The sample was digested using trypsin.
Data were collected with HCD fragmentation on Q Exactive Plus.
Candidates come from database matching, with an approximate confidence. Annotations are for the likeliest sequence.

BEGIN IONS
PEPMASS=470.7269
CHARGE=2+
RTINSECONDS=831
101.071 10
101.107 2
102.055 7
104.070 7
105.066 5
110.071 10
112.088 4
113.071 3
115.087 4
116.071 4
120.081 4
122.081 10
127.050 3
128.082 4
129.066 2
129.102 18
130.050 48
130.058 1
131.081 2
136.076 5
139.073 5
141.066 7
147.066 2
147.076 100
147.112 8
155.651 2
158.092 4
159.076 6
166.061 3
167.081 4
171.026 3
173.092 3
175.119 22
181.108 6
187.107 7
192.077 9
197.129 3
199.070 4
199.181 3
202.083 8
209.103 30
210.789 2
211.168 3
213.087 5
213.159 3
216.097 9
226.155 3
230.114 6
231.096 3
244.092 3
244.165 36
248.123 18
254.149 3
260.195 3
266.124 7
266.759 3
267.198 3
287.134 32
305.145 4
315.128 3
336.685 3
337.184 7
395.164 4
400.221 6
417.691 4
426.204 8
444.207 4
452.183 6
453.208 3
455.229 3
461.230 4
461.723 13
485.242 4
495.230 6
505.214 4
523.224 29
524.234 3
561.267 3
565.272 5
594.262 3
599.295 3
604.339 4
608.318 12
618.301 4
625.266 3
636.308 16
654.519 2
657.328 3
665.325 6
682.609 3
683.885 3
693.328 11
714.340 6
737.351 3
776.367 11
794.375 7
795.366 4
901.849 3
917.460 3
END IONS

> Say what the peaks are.
y1+ +Q (147.076), y2+ +T (248.123), y3+ +G (305.145), b2+ +AH (209.103), b3+ +G (266.124), b4+ +E (395.164), b5+ +G (452.183), b6+ +A (523.224), b7+ +L (636.308), b8+ +G (693.328), b9+ +T (794.375), y1-H2O+ (129.066), y1-NH3+ (130.050), y2-H2O+ (230.114), y2-NH3+ (231.096), y3-H2O+ (287.134), y4-H2O+ (400.221), y8-H2O+ (714.340), y9-H2O++ (426.204), b6-H2O+ (505.214), b7-H2O+ (618.301), b9-H2O+ (776.367), a2+ (181.108), a6+ (495.230), p-H2O++ (461.723), int GT-CO (131.081), int GT-H2O (141.066), int GT (159.076), int GEG (244.092), int GEGA (315.128), Q immonium (101.071), E immonium (102.055), H immonium (110.071)

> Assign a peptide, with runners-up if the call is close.
AHGEGALGTQ, almost certain, 99%

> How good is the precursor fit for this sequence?
m/z calculated: 470.7278. Resulting error: -1.9 ppm.

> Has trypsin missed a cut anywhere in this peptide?
Count: 0.

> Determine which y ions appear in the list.
y1, y2 and y3.